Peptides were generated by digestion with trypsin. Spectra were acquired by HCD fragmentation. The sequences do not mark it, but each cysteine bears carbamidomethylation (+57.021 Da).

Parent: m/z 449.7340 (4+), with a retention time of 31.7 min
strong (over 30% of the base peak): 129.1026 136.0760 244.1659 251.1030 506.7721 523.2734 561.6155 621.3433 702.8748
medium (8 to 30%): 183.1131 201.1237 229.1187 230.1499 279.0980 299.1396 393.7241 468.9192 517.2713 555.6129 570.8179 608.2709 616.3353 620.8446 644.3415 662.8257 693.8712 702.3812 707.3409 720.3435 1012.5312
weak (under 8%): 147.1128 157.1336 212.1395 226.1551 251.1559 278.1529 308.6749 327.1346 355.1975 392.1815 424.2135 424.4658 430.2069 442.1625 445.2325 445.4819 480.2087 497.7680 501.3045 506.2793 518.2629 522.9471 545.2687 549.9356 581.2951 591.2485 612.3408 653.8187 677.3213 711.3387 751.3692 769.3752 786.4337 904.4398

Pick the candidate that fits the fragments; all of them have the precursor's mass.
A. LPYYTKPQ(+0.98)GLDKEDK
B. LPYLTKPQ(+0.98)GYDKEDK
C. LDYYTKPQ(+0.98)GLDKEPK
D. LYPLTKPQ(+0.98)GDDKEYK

C, that is, LDYYTKPQ(+0.98)GLDKEPK.

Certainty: 0.99
Peak identities: y1-H2O 129.1026 | immonium Y 136.0760 | y1 147.1128 | a2 201.1237 | TK-H2O internal 212.1395 | y2-H2O 226.1551 | b2 229.1187 | TK internal 230.1499 | y2 244.1659 | DY-CO internal 251.1030 | y4(2+) 251.1559 | DY internal 279.0980 | YY-CO internal 299.1396 | YY internal 327.1346 | y3-H2O 355.1975 | b3 392.1815 | y7(2+) 393.7241 | DYY internal 442.1625 | p-H2O(4+) 445.2325 | p-NH3(4+) 445.4819 | y12(3+) 468.9192 | y9-H2O(2+) 497.7680 | y4 501.3045 | y9(2+) 506.7721 | b13(3+) 518.2629 | y13(3+) 523.2734 | y14(3+) 561.6155 | y10(2+) 570.8179 | y11-H2O(2+) 612.3408 | y5 616.3353 | y11(2+) 621.3433 | y12-H2O(2+) 693.8712 | y12(2+) 702.8748 | y7 786.4337 | y9 1012.5312